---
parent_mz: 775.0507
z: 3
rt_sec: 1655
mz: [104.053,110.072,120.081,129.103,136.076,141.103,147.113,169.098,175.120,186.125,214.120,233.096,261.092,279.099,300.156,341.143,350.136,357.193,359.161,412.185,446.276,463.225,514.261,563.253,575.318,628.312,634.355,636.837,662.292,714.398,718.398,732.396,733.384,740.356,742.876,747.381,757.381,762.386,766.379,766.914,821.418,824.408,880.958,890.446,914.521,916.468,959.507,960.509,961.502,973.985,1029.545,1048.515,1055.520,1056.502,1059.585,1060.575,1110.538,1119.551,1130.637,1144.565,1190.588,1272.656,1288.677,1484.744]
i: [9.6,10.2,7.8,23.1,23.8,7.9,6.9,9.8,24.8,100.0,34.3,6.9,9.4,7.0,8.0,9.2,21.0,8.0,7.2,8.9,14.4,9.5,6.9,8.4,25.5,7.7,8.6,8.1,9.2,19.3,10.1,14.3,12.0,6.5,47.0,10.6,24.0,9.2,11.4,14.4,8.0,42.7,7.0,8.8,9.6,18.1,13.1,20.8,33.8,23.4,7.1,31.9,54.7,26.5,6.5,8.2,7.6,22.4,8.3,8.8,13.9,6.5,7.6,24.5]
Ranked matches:
  NVYDAIYPDKDDTVTYFKR | confident, 99%
Modified residues: none; Molecular formula: C106H155N25O34; Calculated monoisotopic mass: 2322.1168 Da; Mass error: +5.8 ppm; Bond coverage: 12 of 18; Protein match: Uncharacterized protein (MMP0718, Q6LZB1); Organism: Methanococcus maripaludis; Measured neutral mass: 2322.130 Da; Residues the ladder does not order: N1-V2, P8-D9, T13-V14, T15-K18
Assignments: {"175.120": "y1", "714.398": "y5", "914.521": "y7", "1029.545": "y8", "1144.565": "y9", "1272.656": "y10", "636.837": "y10(2+)", "1484.744": "y12", "742.876": "y12(2+)", "824.408": "y13(2+)", "880.958": "y14(2+)", "916.468": "y15(2+)", "973.985": "y16(2+)", "1055.520": "y17(2+)", "214.120": "b2", "563.253": "b5", "186.125": "a2", "279.099": "int YD", "300.156": "int DAI", "350.136": "int YDA", "463.225": "int YDAI", "120.081": "immonium F", "136.076": "immonium Y"}
Likely co-fragmented peptide: EASAAASAQLEDMVR [z=2] - b4 359.161, y6 762.386, y7 890.446, y9 1048.515, y10 1119.551, y11 1190.588

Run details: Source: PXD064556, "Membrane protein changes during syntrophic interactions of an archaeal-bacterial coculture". Organisms in this study: Nitratidesulfovibrio vulgaris str. Hildenborough and Methanococcus maripaludis S2. Proteolytic enzyme: trypsin. The measurements used Orbitrap Exploris 480 as the mass spectrometer and HCD for fragmentation.